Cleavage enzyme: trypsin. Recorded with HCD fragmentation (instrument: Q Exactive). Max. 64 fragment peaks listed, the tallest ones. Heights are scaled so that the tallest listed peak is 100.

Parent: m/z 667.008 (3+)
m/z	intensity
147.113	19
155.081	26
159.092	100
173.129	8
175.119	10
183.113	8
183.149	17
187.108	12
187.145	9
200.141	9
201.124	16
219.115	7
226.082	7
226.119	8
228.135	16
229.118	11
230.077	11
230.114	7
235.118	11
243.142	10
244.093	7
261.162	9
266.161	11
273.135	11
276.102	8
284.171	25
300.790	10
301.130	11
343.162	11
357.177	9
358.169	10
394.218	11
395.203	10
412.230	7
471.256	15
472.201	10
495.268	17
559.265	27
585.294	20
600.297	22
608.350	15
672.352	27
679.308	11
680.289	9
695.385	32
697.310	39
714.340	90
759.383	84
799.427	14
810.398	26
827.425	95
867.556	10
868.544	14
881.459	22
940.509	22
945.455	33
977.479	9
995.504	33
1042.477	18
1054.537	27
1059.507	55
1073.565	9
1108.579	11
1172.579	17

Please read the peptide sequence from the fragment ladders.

The 3+ precursor at m/z 667.008 corresponds to a neutral mass of 1998.002 Da.

y-ion ladder, read starting at the C-terminus, from H2O plus a proton (19.018):
y1 147.113: +128.095 = K
y2 284.171: +137.058 = H
y3 412.230: +128.059 = Q
y4 559.265: +147.035 = M(+15.99)
y5 672.352: +113.087 = L/I
y6 759.383: +87.031 = S
y7 945.455: +186.072 = W
y8 1059.507: +114.052 = N
y9 1172.579: +113.072 = L/I
MH+ - last y ion: 826.43 = a gap, not read here

The b-ion series, read from the N-terminus, with a start of 1.007 (one proton):
b2 243.142: +242.135 = a gap, perhaps E + L/I, or K + N
b3 358.169: +115.027 = D
b4 471.256: +113.087 = L/I
b5 600.297: +129.041 = E
b6 714.340: +114.043 = N
b7 827.425: +113.085 = L/I
b8 940.509: +113.084 = L/I

These steps get as far as [242.135 Da]DLENLLNWSLM(ox)QHK, leaving the gaps open. L = Leu or Ile.

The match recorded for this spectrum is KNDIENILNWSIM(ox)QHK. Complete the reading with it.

242.135 = KN (calculated 242.138)
Whole peptide: calculated 1997.999 Da, measured 1998.002.

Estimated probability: 0.99
Ions assigned: 147.11 y1+, 159.09 W immonium, 173.13 int(SI-CO), 183.11 int(SI-H2O), 200.14 int(NI-CO), 201.12 int(SI), 226.08 int(EN-H2O), 226.12 b2-NH3+, 228.14 int(NI), 229.12 int(DI), 230.08 int(ND), 243.14 b2+, 244.09 int(EN), 266.16 y2-H2O+, 273.14 int(NW-CO), 276.10 int(M(ox)Q), 284.17 y2+, 301.13 int(NW), 343.16 int(NDI), 357.18 int(IEN), 358.17 b3+, 394.22 y3-H2O+, 395.20 y3-NH3+, 412.23 y3+, 471.26 b4+, 472.20 int(NDIE), 495.27 y4-CH4SO+, 559.27 y4+, 600.30 b5+, 608.35 y5-CH4SO+, 672.35 y5+, 695.39 y6-CH4SO+, 697.31 b6-NH3+, 714.34 b6+, 759.38 y6+, 799.43 a7+, 810.40 b7-NH3+, 827.43 b7+, 881.46 y7-CH4SO+, 940.51 b8+, 945.46 y7+, 995.50 y8-CH4SO+, 1042.48 y8-NH3+, 1059.51 y8+, 1172.58 y9+